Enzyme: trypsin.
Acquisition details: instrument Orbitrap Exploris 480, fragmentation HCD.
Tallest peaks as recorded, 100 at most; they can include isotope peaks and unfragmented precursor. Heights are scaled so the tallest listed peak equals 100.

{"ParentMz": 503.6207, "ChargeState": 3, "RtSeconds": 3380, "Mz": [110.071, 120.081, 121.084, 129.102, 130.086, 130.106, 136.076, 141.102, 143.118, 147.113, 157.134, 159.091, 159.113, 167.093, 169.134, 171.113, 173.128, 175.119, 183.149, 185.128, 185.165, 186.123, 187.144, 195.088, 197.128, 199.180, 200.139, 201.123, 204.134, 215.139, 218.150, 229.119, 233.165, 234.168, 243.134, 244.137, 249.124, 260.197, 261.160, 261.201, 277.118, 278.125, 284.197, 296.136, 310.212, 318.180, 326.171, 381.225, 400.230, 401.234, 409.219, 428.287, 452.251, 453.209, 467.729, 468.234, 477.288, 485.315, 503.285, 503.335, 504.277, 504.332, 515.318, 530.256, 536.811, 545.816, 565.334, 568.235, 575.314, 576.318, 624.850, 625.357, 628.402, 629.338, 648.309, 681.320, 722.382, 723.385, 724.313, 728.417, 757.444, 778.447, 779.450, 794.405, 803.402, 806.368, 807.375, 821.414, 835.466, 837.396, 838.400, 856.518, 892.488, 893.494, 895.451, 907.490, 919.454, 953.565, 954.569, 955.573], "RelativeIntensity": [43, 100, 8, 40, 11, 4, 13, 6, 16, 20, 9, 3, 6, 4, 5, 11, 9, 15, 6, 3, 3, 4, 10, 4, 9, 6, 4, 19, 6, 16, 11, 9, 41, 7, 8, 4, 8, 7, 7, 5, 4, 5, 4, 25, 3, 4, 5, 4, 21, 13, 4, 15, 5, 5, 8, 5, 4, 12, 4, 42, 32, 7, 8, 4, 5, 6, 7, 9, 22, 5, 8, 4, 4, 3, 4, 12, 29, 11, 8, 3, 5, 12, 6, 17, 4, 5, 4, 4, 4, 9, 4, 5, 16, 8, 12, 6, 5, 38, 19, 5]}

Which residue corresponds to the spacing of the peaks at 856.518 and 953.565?
gap=97.047; residue=proline (P); residue mass=97.053

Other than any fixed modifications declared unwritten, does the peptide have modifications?
Negative.

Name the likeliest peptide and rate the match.
FITGHPVEISPLAK
P(correct): 0.99
Next best: none found

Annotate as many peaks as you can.
147.113 -> y1+, 218.150 -> y2+, 428.287 -> y4+, 515.318 -> y5+, 628.402 -> y6+, 757.444 -> y7+, 856.518 -> y8+, 953.565 -> y9+, 477.288 -> y9++, 545.816 -> y10++, 624.850 -> y12++, 261.160 -> b2+, 129.102 -> y1-H2O+, 130.086 -> y1-NH3+, 200.139 -> y2-H2O+, 201.123 -> y2-NH3+, 536.811 -> y10-H2O++, 233.165 -> a2+, 278.125 -> int. TGH-H2O, 296.136 -> int. TGH, 326.171 -> int. PVE, 409.219 -> int. ITGH, 110.071 -> H immonium, 120.081 -> F immonium, 121.084 -> F immonium M+1, 130.106 -> y1-H2O+ M+1, 234.168 -> a2+ M+1, 625.357 -> y12++ M+1, 954.569 -> y9+ M+1, 955.573 -> y9+ M+2

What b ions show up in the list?
b2.

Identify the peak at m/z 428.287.
m/z 428.287 is labelled y4+, which refers to the last 4 residues (PLAK), charge 1+.

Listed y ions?
y1, y2, y4, y5, y6, y7, y8, y9, y10 and y12.

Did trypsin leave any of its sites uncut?
Count: 0.